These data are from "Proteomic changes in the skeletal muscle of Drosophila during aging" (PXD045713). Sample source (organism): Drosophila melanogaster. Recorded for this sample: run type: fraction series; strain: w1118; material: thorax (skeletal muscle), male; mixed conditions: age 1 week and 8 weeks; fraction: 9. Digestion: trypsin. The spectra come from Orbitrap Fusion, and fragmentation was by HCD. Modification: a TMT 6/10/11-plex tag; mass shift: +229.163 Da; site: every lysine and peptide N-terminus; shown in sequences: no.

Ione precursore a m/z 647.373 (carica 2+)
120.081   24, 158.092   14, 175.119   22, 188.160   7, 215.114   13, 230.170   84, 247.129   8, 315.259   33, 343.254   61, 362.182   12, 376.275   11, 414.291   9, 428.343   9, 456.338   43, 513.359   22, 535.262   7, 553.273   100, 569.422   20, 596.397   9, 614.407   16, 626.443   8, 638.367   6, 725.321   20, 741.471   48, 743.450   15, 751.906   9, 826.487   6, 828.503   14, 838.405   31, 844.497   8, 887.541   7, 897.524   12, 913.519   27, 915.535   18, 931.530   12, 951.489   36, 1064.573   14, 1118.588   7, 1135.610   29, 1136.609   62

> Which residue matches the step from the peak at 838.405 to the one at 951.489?
They sit 113.084 apart, and that matches leucine or isoleucine (L/I) (residue mass 113.084).

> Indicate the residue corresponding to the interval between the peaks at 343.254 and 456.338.
Between the peaks lies a gap of 113.084, matching leucine or isoleucine (L/I), for which the residue mass is 113.084.

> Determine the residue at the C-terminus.
Arginine [R].

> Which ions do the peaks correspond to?
175.119: y1 | 553.273: y5 | 725.321: y7 | 838.405: y8 | 951.489: y9 | 343.254: b1 | 456.338: b2 | 569.422: b3 | 626.443: b4 | 741.471: b5 | 828.503: b6 | 915.535: b7 | 158.092: y1-NH3 | 215.114: y2-NH3 | 362.182: y3-NH3 | 535.262: y5-H2O | 897.524: b7-H2O | 315.259: a1 | 428.343: a2 | 887.541: a7 | 638.367: precursor-H2O(2+) | 120.081: imm F | 230.170: whole tag

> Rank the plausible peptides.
{"LILGDSSFGR": "secure, 99%"}

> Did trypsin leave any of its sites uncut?
There are none.

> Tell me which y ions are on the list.
y1, y5, y7, y8 and y9.